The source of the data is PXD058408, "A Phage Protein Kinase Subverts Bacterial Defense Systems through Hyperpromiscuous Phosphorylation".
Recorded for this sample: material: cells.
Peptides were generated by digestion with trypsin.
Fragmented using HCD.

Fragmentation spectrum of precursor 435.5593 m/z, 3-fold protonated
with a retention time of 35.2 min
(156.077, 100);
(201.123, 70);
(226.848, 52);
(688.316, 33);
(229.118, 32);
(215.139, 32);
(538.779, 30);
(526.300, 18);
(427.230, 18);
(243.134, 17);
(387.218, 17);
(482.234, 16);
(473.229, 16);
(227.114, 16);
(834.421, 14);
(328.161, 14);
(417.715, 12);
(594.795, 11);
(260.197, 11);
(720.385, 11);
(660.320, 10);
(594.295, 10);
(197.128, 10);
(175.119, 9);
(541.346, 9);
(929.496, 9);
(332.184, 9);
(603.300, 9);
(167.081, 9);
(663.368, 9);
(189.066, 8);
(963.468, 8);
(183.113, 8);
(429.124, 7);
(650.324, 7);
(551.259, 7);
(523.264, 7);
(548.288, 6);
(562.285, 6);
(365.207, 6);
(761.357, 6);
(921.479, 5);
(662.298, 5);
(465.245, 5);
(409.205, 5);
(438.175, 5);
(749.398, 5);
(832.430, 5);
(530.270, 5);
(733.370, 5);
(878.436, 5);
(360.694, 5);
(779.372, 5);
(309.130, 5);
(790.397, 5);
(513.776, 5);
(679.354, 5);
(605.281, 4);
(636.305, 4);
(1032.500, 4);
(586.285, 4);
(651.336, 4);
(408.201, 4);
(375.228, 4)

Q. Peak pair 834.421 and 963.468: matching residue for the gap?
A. Taking the difference yields 129.047, in agreement with glutamate (E), residue mass 129.043.

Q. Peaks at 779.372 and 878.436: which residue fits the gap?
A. A residue mass of 99.068, that of valine (V), matches the observed gap of 99.064.

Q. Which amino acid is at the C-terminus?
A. H, histidine.

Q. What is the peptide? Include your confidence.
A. VELENGHVVTAH
Certainty: 99%

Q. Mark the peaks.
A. y1 = 156.077; a2 = 201.123; int EL-CO = 215.139; y2 = 227.114; b2 = 229.118; int EL = 243.134; int NGH = 309.130; y3 = 328.161; y6²⁺ = 332.184; y7²⁺ = 360.694; int NGHV = 408.201; y8-NH3²⁺ = 409.205; y8²⁺ = 417.715; y4 = 427.230; int ENGH = 438.175; y9-H2O²⁺ = 473.229; y9²⁺ = 482.234; y5 = 526.300; y10-NH3²⁺ = 530.270; y10²⁺ = 538.779; y11-H2O²⁺ = 594.295; y11-NH3²⁺ = 594.795; y11²⁺ = 603.300; y6 = 663.368; y7 = 720.385; b7-H2O = 761.357; b7 = 779.372; y8 = 834.421; b8 = 878.436; y9 = 963.468

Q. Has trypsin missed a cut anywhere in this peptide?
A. Missed cleavages: none.

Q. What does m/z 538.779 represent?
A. m/z 538.779 represents y10²⁺, namely the last 10 residues (LENGHVVTAH), charge 2+.

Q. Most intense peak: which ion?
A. That peak, m/z 156.077, is y1: the last residue (H), charge 1+.

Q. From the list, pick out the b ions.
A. b2, b7 and b8.